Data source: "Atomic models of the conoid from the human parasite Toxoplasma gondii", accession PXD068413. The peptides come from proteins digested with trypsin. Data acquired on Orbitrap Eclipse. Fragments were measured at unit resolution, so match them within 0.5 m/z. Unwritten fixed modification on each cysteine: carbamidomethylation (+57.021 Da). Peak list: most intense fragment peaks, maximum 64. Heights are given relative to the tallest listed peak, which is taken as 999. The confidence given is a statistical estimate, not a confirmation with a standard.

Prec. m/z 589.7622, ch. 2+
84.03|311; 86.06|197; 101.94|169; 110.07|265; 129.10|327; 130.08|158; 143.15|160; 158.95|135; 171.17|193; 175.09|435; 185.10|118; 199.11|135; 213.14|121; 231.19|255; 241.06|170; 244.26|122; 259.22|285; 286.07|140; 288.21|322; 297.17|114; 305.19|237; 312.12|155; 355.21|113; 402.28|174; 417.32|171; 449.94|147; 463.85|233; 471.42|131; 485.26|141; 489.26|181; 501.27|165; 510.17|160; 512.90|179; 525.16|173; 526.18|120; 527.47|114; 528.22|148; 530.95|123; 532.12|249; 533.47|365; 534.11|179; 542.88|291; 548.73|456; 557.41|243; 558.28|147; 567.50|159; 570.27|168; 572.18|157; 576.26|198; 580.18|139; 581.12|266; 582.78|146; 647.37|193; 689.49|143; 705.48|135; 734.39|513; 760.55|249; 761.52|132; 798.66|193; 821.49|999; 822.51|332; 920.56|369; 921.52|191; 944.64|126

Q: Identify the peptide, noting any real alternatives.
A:
#1 EEVSSDDELR (high, 99%)

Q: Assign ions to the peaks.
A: 175.09 is y1, 288.21 is y2, 417.32 is y3, 734.39 is y6, 821.49 is y7, 920.56 is y8, 259.22 is b2, 241.06 is b2-H2O, 231.19 is a2, 532.12 is b5 or y4, 647.37 is y5 or b6, 581.12 is prec-H2O(2+), 86.06 is L/I immonium, 822.51 is y7 13C, 921.52 is y8 13C

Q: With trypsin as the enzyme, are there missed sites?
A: No missed cleavages.

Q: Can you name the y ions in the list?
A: y1, y2, y3, y6, y7 and y8.